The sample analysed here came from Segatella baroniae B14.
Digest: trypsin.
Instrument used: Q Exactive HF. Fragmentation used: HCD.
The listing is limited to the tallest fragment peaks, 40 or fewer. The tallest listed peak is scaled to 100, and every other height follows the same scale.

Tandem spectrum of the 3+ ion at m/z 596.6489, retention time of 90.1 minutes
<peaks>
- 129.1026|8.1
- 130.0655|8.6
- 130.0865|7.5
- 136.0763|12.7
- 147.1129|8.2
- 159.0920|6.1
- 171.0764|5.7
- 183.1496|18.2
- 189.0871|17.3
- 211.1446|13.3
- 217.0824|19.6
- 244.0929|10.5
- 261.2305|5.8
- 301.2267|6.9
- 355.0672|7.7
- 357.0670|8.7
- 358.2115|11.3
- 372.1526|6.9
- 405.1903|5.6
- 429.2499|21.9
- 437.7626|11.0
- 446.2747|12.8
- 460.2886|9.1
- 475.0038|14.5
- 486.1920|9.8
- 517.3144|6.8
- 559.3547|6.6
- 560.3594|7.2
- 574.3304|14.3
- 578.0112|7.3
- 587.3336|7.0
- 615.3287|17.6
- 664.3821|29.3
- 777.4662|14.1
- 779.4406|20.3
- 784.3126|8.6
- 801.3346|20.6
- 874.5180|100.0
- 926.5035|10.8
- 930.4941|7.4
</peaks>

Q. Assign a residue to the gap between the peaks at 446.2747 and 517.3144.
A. The two peaks differ by 71.0397; this matches alanine (A), residue mass 71.0371.

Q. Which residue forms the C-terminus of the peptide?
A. The residue is lysine (K).

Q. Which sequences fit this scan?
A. SEVNGANELPLFAWLK, very strong

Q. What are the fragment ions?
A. 129.1026: y1-H2O, 130.0865: y1-NH3, 147.1129: y1, 159.0920: imm. W, 183.1496: internal LP-CO, 189.0871: a2, 211.1446: internal LP, 217.0824: b2, 244.0929: internal NE, 358.2115: internal PLF, 372.1526: internal GANE, 405.1903: internal FAW, 429.2499: y3-NH3, 437.7626: y7++, 446.2747: y3, 517.3144: y4, 615.3287: internal PLFAW, 664.3821: y5, 777.4662: y6, 784.3126: b8-NH3, 801.3346: b8, 874.5180: y7

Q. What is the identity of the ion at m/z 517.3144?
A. m/z 517.3144 corresponds to y4, i.e. the last 4 residues (AWLK), charge 1+.

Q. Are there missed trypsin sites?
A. The peptide contains none.

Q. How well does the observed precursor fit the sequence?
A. The m/z calculates to 596.6491, so the error is -0.3 ppm.

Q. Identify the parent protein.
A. Glutathione peroxidase (PBR_0431, D8DUF1), residues 96 to 111.